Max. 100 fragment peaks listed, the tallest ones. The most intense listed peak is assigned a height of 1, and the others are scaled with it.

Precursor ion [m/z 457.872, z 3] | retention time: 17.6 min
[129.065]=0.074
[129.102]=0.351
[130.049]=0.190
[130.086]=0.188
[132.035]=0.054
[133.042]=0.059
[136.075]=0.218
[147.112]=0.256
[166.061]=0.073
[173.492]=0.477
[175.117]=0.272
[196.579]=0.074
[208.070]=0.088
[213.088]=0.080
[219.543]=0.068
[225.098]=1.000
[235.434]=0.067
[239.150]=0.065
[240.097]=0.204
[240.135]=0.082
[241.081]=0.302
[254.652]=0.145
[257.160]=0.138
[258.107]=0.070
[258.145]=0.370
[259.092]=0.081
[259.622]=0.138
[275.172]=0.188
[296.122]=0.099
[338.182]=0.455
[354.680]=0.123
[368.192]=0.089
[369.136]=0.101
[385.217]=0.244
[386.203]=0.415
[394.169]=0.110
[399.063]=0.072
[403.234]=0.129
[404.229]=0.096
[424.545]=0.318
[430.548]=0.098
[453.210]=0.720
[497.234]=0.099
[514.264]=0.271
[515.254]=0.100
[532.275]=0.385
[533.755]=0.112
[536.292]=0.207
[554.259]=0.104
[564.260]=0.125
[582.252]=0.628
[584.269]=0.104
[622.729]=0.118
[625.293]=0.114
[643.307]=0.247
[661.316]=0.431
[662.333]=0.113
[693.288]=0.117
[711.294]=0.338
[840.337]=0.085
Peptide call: SHLDEEEEQQK
Conf.: 0.99
Modified residues: none
Calculated mass: 1370.5950 Da
Share of listed intensity explained: 64%
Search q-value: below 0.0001
Measured neutral mass: 1370.594 Da
Residues the ladder does not order: S1-H2
Marked peaks: 129.10 (y1-H2O); 130.09 (y1-NH3); 147.11 (y1); 225.10 (b2); 240.10 (int(EQ-H2O)); 241.08 (int(EE-H2O)); 257.16 (y2-H2O); 258.11 (int(EQ)); 258.15 (y2-NH3); 259.09 (int(EE)); 275.17 (y2); 338.18 (b3); 385.22 (y3-H2O); 386.20 (y3-NH3); 403.23 (y3); 453.21 (b4); 514.26 (y4-H2O); 532.28 (y4); 554.26 (a5); 582.25 (b5); 643.31 (y5-H2O); 661.32 (y5); 693.29 (b6-H2O); 711.29 (b6); 840.34 (b7)

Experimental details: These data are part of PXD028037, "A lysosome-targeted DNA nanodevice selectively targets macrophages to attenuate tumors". Species of origin: Mus musculus. Enzyme: trypsin. The spectra come from Orbitrap Fusion Lumos, and fragmentation was by HCD.